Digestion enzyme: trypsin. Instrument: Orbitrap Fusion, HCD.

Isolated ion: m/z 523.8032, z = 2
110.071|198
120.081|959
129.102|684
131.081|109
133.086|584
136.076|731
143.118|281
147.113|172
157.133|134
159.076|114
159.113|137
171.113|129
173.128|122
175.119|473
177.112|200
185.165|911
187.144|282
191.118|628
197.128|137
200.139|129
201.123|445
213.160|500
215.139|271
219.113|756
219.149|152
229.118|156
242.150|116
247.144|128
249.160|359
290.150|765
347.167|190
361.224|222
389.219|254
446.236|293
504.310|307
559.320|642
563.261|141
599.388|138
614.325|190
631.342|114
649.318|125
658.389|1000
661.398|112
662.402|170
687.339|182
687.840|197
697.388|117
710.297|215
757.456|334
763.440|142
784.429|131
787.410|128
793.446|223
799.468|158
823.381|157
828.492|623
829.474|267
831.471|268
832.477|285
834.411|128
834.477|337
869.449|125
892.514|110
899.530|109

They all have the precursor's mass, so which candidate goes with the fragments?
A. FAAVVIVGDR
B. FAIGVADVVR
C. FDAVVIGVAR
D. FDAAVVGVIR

Result: A, FAAVVIVGDR.

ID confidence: very strong
What each peak is: y1 at 175.119; y3 at 347.167; y4 at 446.236; y5 at 559.320; y6 at 658.389; y8 at 828.492; y9 at 899.530; b2 at 219.113; b3 at 290.150; b4 at 389.219; b8 at 757.456; a2 at 191.118; a4 at 361.224; internal AAV at 242.150; imm F at 120.081